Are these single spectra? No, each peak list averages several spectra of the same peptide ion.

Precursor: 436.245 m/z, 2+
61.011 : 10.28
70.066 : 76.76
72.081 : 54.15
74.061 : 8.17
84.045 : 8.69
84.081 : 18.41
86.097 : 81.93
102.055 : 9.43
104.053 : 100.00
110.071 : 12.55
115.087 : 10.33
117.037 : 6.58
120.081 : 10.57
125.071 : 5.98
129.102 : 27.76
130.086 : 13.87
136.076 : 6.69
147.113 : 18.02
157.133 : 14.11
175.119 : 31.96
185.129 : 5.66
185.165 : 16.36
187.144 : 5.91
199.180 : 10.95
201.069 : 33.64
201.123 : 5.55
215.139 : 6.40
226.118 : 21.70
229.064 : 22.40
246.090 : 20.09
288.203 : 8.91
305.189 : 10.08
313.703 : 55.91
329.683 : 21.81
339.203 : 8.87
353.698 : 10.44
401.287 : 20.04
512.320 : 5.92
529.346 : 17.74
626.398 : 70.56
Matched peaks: y1 = 175.119, y2 = 288.203, y3 = 401.287, y4 = 529.346, y5 = 626.398, y5^2+ = 313.703, b2 = 246.090, y4-17 = 512.320, y5-17^2+ = 305.189, b2-17 = 229.064, int PQ = 226.118, int PQL = 339.203, imm P = 70.066, imm Q-17 = 84.045, imm L/I = 86.097, imm M = 104.053
ID: MNPQLLR
ID confidence: 99%
Next best: none close
PTMs: none; Elemental formula: C37H66N12O10S; Calculated monoisotopic mass: 870.4746 Da; Matched intensity: 62%; Cleavages seen: 5 of 6; Species: Escherichia coli; Stretches of unproven order: M1-N2

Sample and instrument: Sample from Escherichia coli. Fragmentation mode: HCD.